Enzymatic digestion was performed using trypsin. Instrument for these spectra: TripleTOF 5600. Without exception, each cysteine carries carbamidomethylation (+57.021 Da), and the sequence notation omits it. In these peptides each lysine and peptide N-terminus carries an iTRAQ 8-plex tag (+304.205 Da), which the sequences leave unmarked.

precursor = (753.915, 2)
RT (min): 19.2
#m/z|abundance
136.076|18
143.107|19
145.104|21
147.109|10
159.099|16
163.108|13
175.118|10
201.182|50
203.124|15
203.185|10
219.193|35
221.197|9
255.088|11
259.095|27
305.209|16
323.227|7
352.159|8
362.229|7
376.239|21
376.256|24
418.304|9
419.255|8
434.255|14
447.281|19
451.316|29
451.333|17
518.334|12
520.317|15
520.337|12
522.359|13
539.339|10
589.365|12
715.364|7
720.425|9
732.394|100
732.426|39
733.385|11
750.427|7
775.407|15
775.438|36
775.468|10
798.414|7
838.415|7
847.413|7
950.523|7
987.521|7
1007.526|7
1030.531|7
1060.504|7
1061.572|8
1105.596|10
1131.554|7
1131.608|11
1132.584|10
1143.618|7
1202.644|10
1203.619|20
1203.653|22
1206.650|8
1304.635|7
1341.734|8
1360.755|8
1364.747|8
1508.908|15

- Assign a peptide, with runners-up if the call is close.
  AAAAADPDRVVF
Certainty: 99%

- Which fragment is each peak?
  y6 732.394
b6 775.438
b1 376.256
b2 447.281
y4 520.317
b3 518.334
b4 589.365
y11 1131.608
b11 1341.734
b9 1143.618
b8 987.521
y6-NH3 715.364

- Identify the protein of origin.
  Methylenetetrahydrofolate reductase (Ahy_A01g003736, A0A445ETR1), residues 9 to 20 (shared; other genes: 1).

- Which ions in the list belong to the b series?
  b1, b2, b3, b4, b6, b8, b9 and b11.

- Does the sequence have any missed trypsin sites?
  Missed cleavage count: 1; located after R9.